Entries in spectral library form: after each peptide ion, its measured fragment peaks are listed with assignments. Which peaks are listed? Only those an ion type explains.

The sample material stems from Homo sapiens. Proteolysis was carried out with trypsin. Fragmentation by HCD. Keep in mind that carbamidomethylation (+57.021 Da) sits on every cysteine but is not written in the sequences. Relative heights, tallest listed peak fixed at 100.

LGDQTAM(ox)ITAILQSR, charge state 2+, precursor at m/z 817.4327
<peaks>
788.461 100 y7
503.294 53 y4
901.544 53 y8
1119.616 44 y10
1048.583 41 y9
687.413 40 y6
1220.658 26 y11
616.376 25 y5
390.208 22 y3
262.151 21 y2
1156.665 18 y11-CH4SO
414.196 17 b4
785.430 14 precursor-CH4SO++
568.272 13 b6-H2O
808.425 13 precursor-H2O++
515.244 12 b5
733.316 11 b7
586.285 10 b6
244.092 10 internal-DQ
286.138 10 b3
301.115 9 internal-GDQ
846.399 9 b8
175.119 6 y1
669.321 5 b7-CH4SO
402.161 5 internal-GDQT
715.304 4 b7-H2O
171.113 4 b2
</peaks>
Match probability: 0.99

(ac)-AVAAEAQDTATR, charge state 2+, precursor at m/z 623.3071
<peaks>
213.123 100 b2
284.160 96 b3
962.451 46 y9
891.418 45 y8
762.373 45 y7
175.119 37 y1
448.250 31 y4
1033.491 29 y10
355.196 26 b4
691.331 22 y6
563.276 20 y5
101.071 17 Q immonium
115.087 15 internal-AA-CO
272.124 14 internal-AAE
143.081 14 internal-AA
102.055 13 E immonium
201.087 12 internal-AE
171.113 11 internal-VA
158.092 9 y1-NH3
484.238 8 b5
185.129 7 a2
873.397 7 y8-H2O
217.083 5 internal-DT
276.166 5 y2
143.118 5 internal-VA-CO
155.081 5 internal-TA-H2O
173.091 4 internal-TA
200.102 4 internal-AQ
745.340 4 y7-NH3
347.203 4 y3
242.148 3 internal-VAA
674.307 3 y6-NH3
183.075 3 internal-AE-H2O
</peaks>
Match probability: 0.99